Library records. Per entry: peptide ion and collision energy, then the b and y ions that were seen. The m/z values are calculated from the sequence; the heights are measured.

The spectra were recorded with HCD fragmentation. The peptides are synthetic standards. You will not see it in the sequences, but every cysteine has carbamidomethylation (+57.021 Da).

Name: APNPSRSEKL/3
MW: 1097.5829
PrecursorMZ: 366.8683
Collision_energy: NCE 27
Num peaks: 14
132.1019 9 y1+
169.0972 7 b2+
260.1969 5 y2+
283.1401 1 b3+
360.2060 3 y6++
389.2395 1 y3+
408.7323 100 y7++
465.7538 41 y8++
476.2715 1 y4+
514.2802 15 y9++
632.3726 2 y5+
719.4046 9 y6+
816.4574 43 y7+
930.5003 7 y8+

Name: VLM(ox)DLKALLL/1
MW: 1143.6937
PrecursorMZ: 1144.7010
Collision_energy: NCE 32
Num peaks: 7
213.1598 32 b2+
475.2221 100 b4+
557.4021 27 y5+
588.3062 42 b5+
787.4382 89 b7+
900.5223 65 b8+
1013.6064 39 b9+

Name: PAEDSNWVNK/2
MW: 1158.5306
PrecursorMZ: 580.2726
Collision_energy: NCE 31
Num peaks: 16
147.1128 21 y1+
169.0972 100 b2+
261.1557 44 y2+
298.1397 24 b3+
360.2242 13 y3+
413.1667 20 b4+
500.1987 4 b5+
546.3035 7 y4+
614.2416 10 b6+
660.3464 7 y5+
747.3784 19 y6+
800.3210 12 b7+
862.4053 26 y7+
899.3893 5 b8+
991.4479 53 y8+
1062.4851 54 y9+

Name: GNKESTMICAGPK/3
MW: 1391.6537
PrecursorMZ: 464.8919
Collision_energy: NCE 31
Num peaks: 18
147.1128 15 y1+
172.0717 3 b2+
244.1656 17 y2+
266.6310 4 y5++
301.1870 27 y3+
323.1731 7 y6++
372.2242 26 y4+
388.6933 2 y7++
429.2092 5 b4+
431.2104 2 b8++
516.2413 4 b5+
532.2548 100 y5+
617.2889 15 b6+
645.3389 80 y6+
748.3294 16 b7+
776.3793 19 y7+
861.4135 2 b8+
964.4590 2 y9+

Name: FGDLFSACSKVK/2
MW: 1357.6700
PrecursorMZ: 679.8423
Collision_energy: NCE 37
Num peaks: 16
147.1128 49 y1+
205.0972 11 b2+
246.1812 4 y2+
320.1241 100 b3+
374.2762 6 y3+
390.2076 2 y7++
433.2082 4 b4+
461.3082 9 y4+
463.7419 3 y8++
606.3081 2 y11++
621.3389 15 y5+
692.3760 17 y6+
779.4080 53 y7+
926.4764 50 y8+
1039.5604 8 y9+
1211.6089 14 y11+

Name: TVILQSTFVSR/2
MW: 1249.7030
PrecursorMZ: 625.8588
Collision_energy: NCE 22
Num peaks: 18
175.1190 5 y1+
201.1234 85 b2+
262.1510 15 y2+
314.2074 73 b3+
361.2194 12 y3+
412.7167 15 y7++
427.2915 31 b4+
469.2587 10 y8++
508.2878 16 y4+
525.8007 85 y9++
555.3501 11 b5+
609.3355 21 y5+
642.3821 6 b6+
696.3675 70 y6+
824.4261 100 y7+
937.5101 100 y8+
989.5666 4 b9+
1050.5942 81 y9+

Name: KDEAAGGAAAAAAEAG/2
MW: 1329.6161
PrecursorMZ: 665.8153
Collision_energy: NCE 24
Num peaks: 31
147.0764 16 y2+
244.1292 2 b2+
276.1190 12 y3+
347.1561 8 y4+
373.1718 2 b3+
418.1932 6 y5+
421.7038 11 b10++
444.2089 5 b4+
457.2223 52 b11++
489.2303 5 y6+
492.7409 100 b12++
515.2460 11 b5+
528.2595 81 b13++
560.2675 3 y7+
572.2675 2 b6+
592.7808 92 b14++
628.2993 26 b15++
629.2889 2 b7+
631.3046 2 y8+
700.3260 9 b8+
702.3417 1 y9+
759.3632 1 y10+
771.3632 11 b9+
816.3846 2 y11+
842.4003 17 b10+
887.4218 1 y12+
913.4374 29 b11+
958.4589 1 y13+
984.4745 35 b12+
1055.5116 27 b13+
1184.5542 14 b14+

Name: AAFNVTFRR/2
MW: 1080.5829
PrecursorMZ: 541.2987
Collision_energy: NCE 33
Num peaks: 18
143.0815 34 b2+
175.1190 100 y1+
290.1499 20 b3+
331.2201 5 y2+
339.7059 9 y5++
396.7274 17 y6++
404.1928 23 b4+
470.2616 78 y7++
478.2885 10 y3+
503.2613 9 b5+
505.7802 41 y8++
579.3362 35 y4+
604.3090 3 b6+
678.4045 16 y5+
751.3774 26 b7+
792.4475 27 y6+
907.4785 30 b8+
939.5159 10 y7+

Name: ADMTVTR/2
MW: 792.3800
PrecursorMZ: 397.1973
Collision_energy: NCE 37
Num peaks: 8
175.1190 59 y1+
187.0713 25 b2+
276.1666 28 y2+
304.1653 1 y5++
375.2350 50 y3+
476.2827 100 y4+
607.3232 59 y5+
722.3502 20 y6+

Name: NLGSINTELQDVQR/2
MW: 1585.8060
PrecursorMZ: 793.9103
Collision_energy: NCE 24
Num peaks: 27
175.1190 10 y1+
228.1343 54 b2+
285.1557 13 b3+
303.1775 20 y2+
372.1878 32 b4+
402.2459 11 y3+
485.2718 8 b5+
517.2729 27 y4+
551.7780 1 y9++
599.3148 8 b6+
608.3200 4 y10++
645.3315 28 y5+
680.3468 16 y12++
736.8888 12 y13++
758.4155 38 y6+
829.4050 4 b8+
887.4581 34 y7+
942.4891 4 b9+
988.5058 40 y8+
1070.5476 3 b10+
1102.5487 100 y9+
1185.5746 5 b11+
1215.6328 30 y10+
1284.6431 5 b12+
1302.6648 20 y11+
1359.6863 62 y12+
1412.7015 1 b13+

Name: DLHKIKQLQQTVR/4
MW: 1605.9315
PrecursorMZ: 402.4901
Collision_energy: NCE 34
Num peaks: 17
175.1190 100 y1+
188.1212 3 y3++
229.1183 8 b2+
274.1874 53 y2+
366.1772 19 b3+
368.2292 4 b6++
368.8890 5 b9+++
375.2350 88 y3+
432.2585 24 b7++
460.2808 6 y11+++
478.2805 2 b12+++
488.8005 18 b8++
494.2722 12 b4+
503.2936 40 y4+
552.8298 9 b9++
607.3562 5 b5+
631.3522 2 y5+

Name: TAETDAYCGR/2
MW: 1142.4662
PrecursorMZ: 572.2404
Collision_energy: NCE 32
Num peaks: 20
173.0921 100 b2+
175.1190 4 y1+
232.1404 15 y2+
302.1347 25 b3+
313.6394 1 y5++
371.1529 6 y6++
392.1711 35 y3+
403.1823 5 b4+
421.6767 2 y7++
486.1980 1 y8++
518.2093 3 b5+
521.7166 1 y9++
555.2344 52 y4+
589.2464 1 b6+
626.2715 57 y5+
741.2985 55 y6+
752.3098 1 b7+
842.3461 82 y7+
971.3887 69 y8+
1042.4258 6 y9+